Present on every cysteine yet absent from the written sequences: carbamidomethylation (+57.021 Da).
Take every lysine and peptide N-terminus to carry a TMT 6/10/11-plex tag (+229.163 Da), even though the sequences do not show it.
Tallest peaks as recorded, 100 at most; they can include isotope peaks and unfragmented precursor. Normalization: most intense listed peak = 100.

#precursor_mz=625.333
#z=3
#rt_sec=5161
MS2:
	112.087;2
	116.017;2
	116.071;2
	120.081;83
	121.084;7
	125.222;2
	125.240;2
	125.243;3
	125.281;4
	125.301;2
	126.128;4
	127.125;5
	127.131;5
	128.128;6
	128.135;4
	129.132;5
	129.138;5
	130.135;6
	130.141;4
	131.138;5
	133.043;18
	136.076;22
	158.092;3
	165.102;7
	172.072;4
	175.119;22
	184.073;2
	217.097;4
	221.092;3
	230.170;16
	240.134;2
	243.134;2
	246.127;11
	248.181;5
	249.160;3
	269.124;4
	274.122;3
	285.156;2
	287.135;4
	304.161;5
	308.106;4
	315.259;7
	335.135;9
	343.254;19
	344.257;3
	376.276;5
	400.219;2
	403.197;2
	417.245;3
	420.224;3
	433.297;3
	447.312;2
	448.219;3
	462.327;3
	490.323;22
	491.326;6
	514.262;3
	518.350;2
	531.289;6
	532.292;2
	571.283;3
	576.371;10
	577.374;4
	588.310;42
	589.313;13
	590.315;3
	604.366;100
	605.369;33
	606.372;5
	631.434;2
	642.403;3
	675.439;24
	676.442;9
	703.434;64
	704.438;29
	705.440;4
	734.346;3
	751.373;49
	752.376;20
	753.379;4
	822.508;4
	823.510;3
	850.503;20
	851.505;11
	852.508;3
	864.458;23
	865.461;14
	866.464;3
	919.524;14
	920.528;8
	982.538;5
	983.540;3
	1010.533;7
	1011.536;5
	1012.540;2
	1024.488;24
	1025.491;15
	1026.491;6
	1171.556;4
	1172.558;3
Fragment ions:
* 175.119 = y1 +R
* 304.161 = y2 +E
* 417.245 = y3 +I
* 531.289 = y4 +N
* 588.310 = y5 +G
* 751.373 = y6 +Y
* 864.458 = y7 +L
* 1024.488 = y8 +C
* 1171.556 = y9 +F
* 343.254 = b1 +L
* 490.323 = b2 +F
* 604.366 = b3 +N
* 703.434 = b4 +V
* 850.503 = b5 +F
* 1010.533 = b6 +C
* 158.092 = y1-NH3
* 287.135 = y2-NH3
* 400.219 = y3-NH3
* 514.262 = y4-NH3
* 571.283 = y5-NH3
* 734.346 = y6-NH3
* 315.259 = a1
* 462.327 = a2
* 576.371 = a3
* 675.439 = a4
* 822.508 = a5
* 982.538 = a6
* 172.072 = internal GN
* 221.092 = internal YG
* 243.134 = internal IE
* 246.127 = internal CL-CO
* 274.122 = internal CL
* 285.156 = internal GNI
* 308.106 = internal FC
* 335.135 = internal YGN
* 448.219 = internal LYGN
* 112.087 = imm(R-NH3)
* 120.081 = imm(F)
* 133.043 = imm(C(cam))
* 136.076 = imm(Y)
* 230.170 = intact tag
* 126.128 = reporter
* 127.125 = reporter
* 127.131 = reporter
* 128.128 = reporter
* 128.135 = reporter
* 129.132 = reporter
* 129.138 = reporter
* 130.135 = reporter
* 130.141 = reporter
* 131.138 = reporter
* 121.084 = imm(F) iso1
* 344.257 = b1 iso1
* 491.326 = b2 iso1
* 532.292 = y4 iso1
* 577.374 = a3 iso1
* 589.313 = y5 iso1
* 590.315 = y5 iso2
* 605.369 = b3 iso1
* 606.372 = b3 iso2
* 676.442 = a4 iso1
* 704.438 = b4 iso1
* 705.440 = b4 iso2
* 752.376 = y6 iso1
* 753.379 = y6 iso2
* 823.510 = a5 iso1
* 851.505 = b5 iso1
* 852.508 = b5 iso2
* 865.461 = y7 iso1
* 866.464 = y7 iso2
* 983.540 = a6 iso1
* 1011.536 = b6 iso1
* 1012.540 = b6 iso2
* 1025.491 = y8 iso1
* 1026.491 = y8 iso2
* 1172.558 = y9 iso1
Possible peptides:
1. LFNVFCLYGNIER: confident
Intensity explained: 91% | Cleavages seen: 12 of 12 | Taxon: Gadus morhua

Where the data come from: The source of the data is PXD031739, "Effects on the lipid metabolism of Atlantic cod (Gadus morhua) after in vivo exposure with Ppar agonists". The analysed material came from Gadus morhua. Conditions of this sample: material: liver. The digestion used trypsin. Instrument: Q Exactive, HCD.